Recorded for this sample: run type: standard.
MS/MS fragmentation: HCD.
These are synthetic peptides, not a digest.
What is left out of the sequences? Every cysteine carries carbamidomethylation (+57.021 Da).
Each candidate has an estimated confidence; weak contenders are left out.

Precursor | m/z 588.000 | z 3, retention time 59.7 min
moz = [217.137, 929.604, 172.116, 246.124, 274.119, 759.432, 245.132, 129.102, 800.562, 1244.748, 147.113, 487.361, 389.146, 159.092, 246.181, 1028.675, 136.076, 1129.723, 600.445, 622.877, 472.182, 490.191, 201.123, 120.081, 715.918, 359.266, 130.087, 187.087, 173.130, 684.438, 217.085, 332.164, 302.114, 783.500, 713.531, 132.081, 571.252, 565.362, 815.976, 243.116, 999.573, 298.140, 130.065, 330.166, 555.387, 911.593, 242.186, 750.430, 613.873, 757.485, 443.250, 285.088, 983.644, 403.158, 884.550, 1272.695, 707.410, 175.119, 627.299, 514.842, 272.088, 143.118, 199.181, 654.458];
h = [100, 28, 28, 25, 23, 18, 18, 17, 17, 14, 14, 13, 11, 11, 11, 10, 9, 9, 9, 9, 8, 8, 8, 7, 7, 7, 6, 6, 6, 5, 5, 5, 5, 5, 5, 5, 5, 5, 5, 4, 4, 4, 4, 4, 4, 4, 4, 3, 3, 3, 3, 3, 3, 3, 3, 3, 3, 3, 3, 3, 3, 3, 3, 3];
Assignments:
mz,ion
147.113,y1 +K
246.181,y2 +V
359.266,y3 +I
487.361,y4 +K
600.445,y5 +I
713.531,y6 +L
800.562,y7 +S
929.604,y8 +E
1028.675,y9 +V
514.842,y9++
1129.723,y10 +T
565.362,y10++
1244.748,y11 +D
622.877,y11++
715.918,y12++ +W
759.432,y13++ +S
815.976,y14++ +L
245.132,b2 +ML
332.164,b3 +S
129.102,y1-H2O
130.087,y1-NH3
911.593,y8-H2O
613.873,y11-H2O++
707.410,y12-NH3++
750.430,y13-H2O++
217.137,a2
173.130,internal-LS-CO
201.123,internal-LS
242.186,internal-IK
246.124,internal-SW-CO
274.119,internal-SW
302.114,internal-WD
330.166,internal-TVE
389.146,internal-SWD
443.250,internal-ESLI
490.191,internal-SWDT
159.092,W immonium
First choice: MLSWDTVESLIKIVK (high, 99%)
Modified residues: none
Molecular formula: C81H136N18O23S
Theoretical neutral mass: 1760.9746 Da
Measured neutral mass: 1760.978 Da
Stretches of unproven order: none